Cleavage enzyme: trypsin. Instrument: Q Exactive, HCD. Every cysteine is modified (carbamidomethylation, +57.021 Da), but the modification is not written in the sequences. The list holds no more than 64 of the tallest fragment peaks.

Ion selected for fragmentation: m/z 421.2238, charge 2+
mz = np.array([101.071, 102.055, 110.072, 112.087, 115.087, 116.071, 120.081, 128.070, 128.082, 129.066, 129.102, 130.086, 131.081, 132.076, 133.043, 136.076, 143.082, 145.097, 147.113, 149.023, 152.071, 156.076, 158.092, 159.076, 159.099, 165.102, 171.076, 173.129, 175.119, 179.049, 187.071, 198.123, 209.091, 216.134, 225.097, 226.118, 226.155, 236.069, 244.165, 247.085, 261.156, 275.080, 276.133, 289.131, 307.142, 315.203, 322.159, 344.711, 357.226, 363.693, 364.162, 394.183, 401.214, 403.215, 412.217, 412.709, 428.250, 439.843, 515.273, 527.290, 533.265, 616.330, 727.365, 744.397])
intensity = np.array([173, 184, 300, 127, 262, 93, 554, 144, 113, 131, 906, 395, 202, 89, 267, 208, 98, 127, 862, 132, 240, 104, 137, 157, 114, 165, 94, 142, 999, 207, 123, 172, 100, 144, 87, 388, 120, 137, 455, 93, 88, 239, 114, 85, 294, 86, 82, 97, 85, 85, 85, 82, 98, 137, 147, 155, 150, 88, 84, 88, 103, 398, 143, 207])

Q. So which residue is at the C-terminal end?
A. It is lysine (K).

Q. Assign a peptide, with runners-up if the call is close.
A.
1) PQTSPSPK	high

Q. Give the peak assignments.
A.
147.11: y1
244.17: y2
428.25: y4
616.33: y6
226.12: b2
129.10: y1-H2O
130.09: y1-NH3
226.16: y2-H2O
727.37: y7-NH3
363.69: y7-H2O(2+)
209.09: b2-NH3
198.12: a2
412.22: parent-H2O(2+)
412.71: parent-NH3(2+)
101.07: Q immonium

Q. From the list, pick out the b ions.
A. b2.

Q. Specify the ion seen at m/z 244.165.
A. The peak at m/z 244.165 is y2: the last 2 residues (PK), charge 1+.

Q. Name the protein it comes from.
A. Adenylyl cyclase-associated protein 1 (CAP1, Q01518), residues 305 to 312.

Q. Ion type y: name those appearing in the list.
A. y1, y2, y4 and y6.